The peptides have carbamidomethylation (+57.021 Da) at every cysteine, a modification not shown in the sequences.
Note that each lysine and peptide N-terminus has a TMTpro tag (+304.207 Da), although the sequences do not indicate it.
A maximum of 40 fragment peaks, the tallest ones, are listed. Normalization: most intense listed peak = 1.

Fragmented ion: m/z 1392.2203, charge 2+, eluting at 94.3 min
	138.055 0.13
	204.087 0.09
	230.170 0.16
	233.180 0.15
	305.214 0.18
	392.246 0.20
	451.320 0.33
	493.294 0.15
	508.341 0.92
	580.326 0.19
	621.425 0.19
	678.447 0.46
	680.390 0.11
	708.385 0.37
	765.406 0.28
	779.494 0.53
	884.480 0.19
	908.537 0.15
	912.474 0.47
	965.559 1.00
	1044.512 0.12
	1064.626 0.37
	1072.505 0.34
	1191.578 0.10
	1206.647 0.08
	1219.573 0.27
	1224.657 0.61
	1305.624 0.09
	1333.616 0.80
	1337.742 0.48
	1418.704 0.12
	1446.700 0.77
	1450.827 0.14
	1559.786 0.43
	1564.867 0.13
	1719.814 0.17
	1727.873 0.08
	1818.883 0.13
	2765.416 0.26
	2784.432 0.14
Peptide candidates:
#1 STSQGFCFNILCVGETGIGK, secure
Modified residues: only the fixed ones
Calculated mass: 2782.4279 Da
Bond coverage: 19 of 19
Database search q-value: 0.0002
Species: Rattus norvegicus
Peak annotations: y1 451.320, y2 508.341, y3 621.425, y4 678.447, y5 779.494, y6 908.537, y7 965.559, y8 1064.626, y9 1224.657, y10 1337.742, y11 1450.827, y12 1564.867, b1 392.246, b2 493.294, b3 580.326, b4 708.385, b5 765.406, b6 912.474, b7 1072.505, b8 1219.573, b9 1333.616, b10 1446.700, b11 1559.786, b12 1719.814, b13 1818.883, y9-H2O 1206.647, a4 680.390, a6 884.480, a7 1044.512, a8 1191.578, a9 1305.624, a10 1418.704, tag ion 305.214

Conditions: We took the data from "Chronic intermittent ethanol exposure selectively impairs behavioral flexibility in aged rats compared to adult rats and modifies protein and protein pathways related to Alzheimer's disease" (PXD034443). The sample was obtained from Rattus norvegicus. Sample conditions: material: hippocampus; time: aged (70 weeks old at start); tmt mix: ethanol gavage and water gavage rats; fraction: 14. Digestion was done with trypsin. The peptides were measured on Q Exactive HF.